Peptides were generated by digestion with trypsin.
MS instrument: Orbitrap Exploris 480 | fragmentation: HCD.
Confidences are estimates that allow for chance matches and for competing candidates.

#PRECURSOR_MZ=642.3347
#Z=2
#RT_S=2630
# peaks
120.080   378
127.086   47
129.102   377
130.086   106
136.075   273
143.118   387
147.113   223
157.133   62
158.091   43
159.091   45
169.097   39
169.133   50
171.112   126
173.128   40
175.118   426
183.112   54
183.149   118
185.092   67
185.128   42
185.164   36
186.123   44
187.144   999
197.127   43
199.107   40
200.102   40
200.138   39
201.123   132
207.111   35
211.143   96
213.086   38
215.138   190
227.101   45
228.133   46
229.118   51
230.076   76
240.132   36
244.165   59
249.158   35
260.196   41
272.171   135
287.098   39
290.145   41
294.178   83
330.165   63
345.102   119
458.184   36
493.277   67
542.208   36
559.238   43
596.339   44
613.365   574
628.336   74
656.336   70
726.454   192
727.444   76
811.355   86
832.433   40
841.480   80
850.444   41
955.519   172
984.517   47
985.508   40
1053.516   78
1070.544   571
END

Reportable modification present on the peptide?
Modifications to report: none.

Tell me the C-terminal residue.
K = lysine.

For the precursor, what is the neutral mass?
Evaluating 2 × (m/z − 1.00728) gives 1282.655 Da.

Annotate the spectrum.
imm F: 120.08
y(1)-H2O: 129.10
y(1)-NH3: 130.09
imm Y: 136.08
a(2): 143.12
y(1): 147.11
b(2): 171.11
y(2): 294.18
y(4): 493.28
b(6): 628.34
y(5): 656.34
y(8): 984.52

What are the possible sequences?
GIETNLYAQFK 99%